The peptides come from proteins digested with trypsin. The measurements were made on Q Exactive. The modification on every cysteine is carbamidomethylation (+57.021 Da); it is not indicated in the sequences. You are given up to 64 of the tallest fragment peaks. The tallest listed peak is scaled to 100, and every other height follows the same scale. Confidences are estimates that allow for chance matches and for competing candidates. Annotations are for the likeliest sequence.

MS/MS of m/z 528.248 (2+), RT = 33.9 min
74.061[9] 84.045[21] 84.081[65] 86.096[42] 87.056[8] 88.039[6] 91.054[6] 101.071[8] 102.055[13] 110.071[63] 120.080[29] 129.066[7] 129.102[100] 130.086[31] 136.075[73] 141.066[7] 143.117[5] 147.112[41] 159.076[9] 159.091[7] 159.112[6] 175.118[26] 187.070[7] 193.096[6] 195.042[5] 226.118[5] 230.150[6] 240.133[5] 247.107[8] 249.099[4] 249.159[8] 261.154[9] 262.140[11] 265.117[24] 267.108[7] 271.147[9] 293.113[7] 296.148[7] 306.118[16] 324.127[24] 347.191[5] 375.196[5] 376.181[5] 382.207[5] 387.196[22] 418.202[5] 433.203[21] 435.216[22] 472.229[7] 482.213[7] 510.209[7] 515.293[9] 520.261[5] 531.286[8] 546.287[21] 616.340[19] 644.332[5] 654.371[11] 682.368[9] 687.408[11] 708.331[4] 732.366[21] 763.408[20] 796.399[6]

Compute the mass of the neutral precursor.
The calculation (m/z − 1.00728) × 2 returns 1054.481 Da.

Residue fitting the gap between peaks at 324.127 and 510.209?
The difference is 186.082, which corresponds to tryptophan (W), residue mass 186.079.

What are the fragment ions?
147.11 = y1 +K | 262.14 = y2 +D | 376.18 = y3 +N | 433.20 = y4 +G | 546.29 = y5 +L | 732.37 = y6 +W | 435.22 = y7++ +H | 187.07 = b2 +GE | 324.13 = b3 +H | 510.21 = b4 +W | 129.10 = y1-H2O | 130.09 = y1-NH3 | 306.12 = b3-H2O | 159.08 = a2 | 482.21 = a4 | 84.05 = immonium E-H2O | 84.08 = immonium K-NH3 | 86.10 = immonium L/I | 87.06 = immonium N | 88.04 = immonium D | 102.06 = immonium E | 110.07 = immonium H | 159.09 = immonium W

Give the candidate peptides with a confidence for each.
GEHWLGNDK
How sure: 99%

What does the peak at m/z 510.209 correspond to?
m/z 510.209 is identified as b4, representing the first 4 residues (GEHW), charge 1+.

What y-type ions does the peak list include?
y1, y2, y3, y4, y5, y6 and y7.

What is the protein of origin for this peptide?
Fibrinogen C-terminal domain-containing protein (MEDL_17380, A0A8S3RCM2), residues 123 to 131; number of other genes with the same peptide: 6.